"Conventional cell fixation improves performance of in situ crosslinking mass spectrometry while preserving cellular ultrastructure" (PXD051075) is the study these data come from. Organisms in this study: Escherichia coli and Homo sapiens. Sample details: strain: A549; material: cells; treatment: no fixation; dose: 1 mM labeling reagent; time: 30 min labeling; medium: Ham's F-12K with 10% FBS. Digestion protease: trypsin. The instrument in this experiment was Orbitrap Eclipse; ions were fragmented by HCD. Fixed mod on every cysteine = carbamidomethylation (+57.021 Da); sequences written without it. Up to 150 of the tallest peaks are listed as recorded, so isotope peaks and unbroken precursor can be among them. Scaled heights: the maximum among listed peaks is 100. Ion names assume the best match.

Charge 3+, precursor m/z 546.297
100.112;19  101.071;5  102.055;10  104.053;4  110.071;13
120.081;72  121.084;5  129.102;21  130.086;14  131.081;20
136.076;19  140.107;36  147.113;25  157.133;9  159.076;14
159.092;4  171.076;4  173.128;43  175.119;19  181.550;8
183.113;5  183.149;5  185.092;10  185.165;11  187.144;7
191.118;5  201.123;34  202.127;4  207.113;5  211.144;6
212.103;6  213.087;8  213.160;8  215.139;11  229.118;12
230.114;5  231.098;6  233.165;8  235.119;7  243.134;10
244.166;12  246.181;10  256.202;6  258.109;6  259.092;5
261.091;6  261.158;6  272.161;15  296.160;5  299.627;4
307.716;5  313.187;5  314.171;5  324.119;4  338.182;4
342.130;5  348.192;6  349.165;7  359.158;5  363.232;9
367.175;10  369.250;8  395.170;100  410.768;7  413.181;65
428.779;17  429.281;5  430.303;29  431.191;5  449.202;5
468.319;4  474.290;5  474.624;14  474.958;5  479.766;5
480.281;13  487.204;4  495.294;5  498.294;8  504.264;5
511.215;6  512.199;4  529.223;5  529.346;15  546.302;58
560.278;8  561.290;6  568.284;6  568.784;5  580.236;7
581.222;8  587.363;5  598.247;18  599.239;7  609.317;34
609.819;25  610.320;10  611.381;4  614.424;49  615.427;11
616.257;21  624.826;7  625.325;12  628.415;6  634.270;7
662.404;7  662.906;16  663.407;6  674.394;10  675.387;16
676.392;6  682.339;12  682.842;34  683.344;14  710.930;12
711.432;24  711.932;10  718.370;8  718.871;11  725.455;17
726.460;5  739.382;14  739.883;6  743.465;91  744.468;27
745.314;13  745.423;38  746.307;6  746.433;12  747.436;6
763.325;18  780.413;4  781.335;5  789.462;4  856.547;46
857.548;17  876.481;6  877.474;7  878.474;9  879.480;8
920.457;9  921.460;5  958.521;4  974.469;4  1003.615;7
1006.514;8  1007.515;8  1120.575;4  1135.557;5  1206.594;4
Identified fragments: {"147.113": "y1+ +K", "246.181": "y2+ +V", "430.303": "y3+ +K(prop)", "614.424": "y4+ +K(prop)", "307.716": "y4++", "743.465": "y5+ +E", "856.547": "y6+ +L", "428.779": "y6++", "1003.615": "y7+ +F", "230.114": "b2+ +QT", "359.158": "b3+ +E", "634.270": "b6+ +STS", "781.335": "b7+ +F", "129.102": "y1-H2O+", "130.086": "y1-NH3+", "725.455": "y5-H2O+", "363.232": "y5-H2O++", "212.103": "b2-H2O+", "213.087": "b2-NH3+", "342.130": "b3-NH3+", "529.223": "b5-H2O+", "616.257": "b6-H2O+", "763.325": "b7-H2O+", "101.071": "a1+", "546.302": "precursor+++", "348.192": "int. SFL", "468.319": "int. K(prop)K(prop)V", "480.281": "int. EK(prop)K(prop)-H2O", "498.294": "int. EK(prop)K(prop)", "611.381": "int. LEK(prop)K(prop)", "102.055": "immonium E", "120.081": "immonium F", "121.084": "immonium F M+1", "429.281": "y6++ M+1", "615.427": "y4+ M+1", "726.460": "y5-H2O+ M+1", "744.468": "y5+ M+1", "857.548": "y6+ M+1"}
Candidate sequences: {"QTESTSFLEK(prop)K(prop)VK": "high"}
Modifications: propionylation on K10 and propionylation on K11; Elemental formula: C73H121N17O25; Explained intensity: 35%; Bond coverage: 9 of 12; Source protein: Proteasome subunit alpha type-6 (PSMA6, P60900); Protein positions: 172-184; Taxon: Homo sapiens; Observed mass: 1635.869 Da